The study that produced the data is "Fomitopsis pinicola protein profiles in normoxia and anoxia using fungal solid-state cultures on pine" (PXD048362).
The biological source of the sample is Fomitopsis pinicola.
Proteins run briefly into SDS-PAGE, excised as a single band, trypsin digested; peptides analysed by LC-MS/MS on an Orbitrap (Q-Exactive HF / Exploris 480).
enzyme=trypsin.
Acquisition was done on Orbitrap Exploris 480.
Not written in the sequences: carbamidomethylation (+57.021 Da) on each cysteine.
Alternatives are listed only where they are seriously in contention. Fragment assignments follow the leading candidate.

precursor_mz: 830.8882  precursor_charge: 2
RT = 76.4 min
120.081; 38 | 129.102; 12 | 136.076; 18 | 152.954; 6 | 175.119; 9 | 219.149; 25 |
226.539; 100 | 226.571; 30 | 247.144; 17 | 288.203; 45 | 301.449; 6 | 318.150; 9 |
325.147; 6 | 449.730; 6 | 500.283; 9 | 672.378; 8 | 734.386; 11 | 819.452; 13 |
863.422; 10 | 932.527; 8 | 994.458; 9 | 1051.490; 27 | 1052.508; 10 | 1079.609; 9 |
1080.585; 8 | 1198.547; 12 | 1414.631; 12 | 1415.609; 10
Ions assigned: 175.119 y1 | 288.203 y2 | 500.283 y4 | 734.386 y6 | 863.422 y7 | 994.458 y8 | 1051.490 y9 | 1198.547 y10 | 1414.631 y12 | 247.144 b2 | 219.149 a2 | 120.081 immonium F | 136.076 immonium Y
Candidate sequences:
1. FVSEFGMEAYPDIR 0.99
PTMs: none
Cleavages seen: 9 of 13
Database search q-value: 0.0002
Measured neutral mass: 1659.762 Da
Order not fixed by the main ion series: F1-V2, S3-E4, A9-Y10, P11-D12